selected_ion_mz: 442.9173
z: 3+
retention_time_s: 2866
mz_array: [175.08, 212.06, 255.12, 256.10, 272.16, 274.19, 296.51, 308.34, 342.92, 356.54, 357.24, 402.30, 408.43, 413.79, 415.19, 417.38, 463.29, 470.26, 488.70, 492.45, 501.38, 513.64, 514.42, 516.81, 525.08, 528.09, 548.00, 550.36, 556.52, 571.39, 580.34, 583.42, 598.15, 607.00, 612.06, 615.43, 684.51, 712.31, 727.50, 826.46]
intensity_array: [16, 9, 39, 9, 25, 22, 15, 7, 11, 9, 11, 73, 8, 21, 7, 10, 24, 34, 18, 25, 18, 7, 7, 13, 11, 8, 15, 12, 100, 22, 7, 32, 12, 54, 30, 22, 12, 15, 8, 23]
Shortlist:
#1 VQEILENVQVR [firm]
Precursor mass error: -0.2 ppm; Intensity explained: 41%; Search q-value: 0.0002; Residues the ladder does not order: V1-Q2
Fragment matches: 175.08 [y1+], 274.19 [y2+], 402.30 [y3+], 501.38 [y4+], 615.43 [y5+], 308.34 [y5++], 550.36 [y9++], 357.24 [b3+], 470.26 [b4+], 583.42 [b5+], 712.31 [b6+], 826.46 [b7+], 413.79 [b7++], 463.29 [b8++], 727.50 [y6-NH3+]

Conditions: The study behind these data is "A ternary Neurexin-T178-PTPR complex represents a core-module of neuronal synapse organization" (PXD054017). The study's record names Mus musculus and Rattus norvegicus. The digest was prepared with trypsin. Low-resolution MS/MS; allow 0.5 m/z on fragment masses.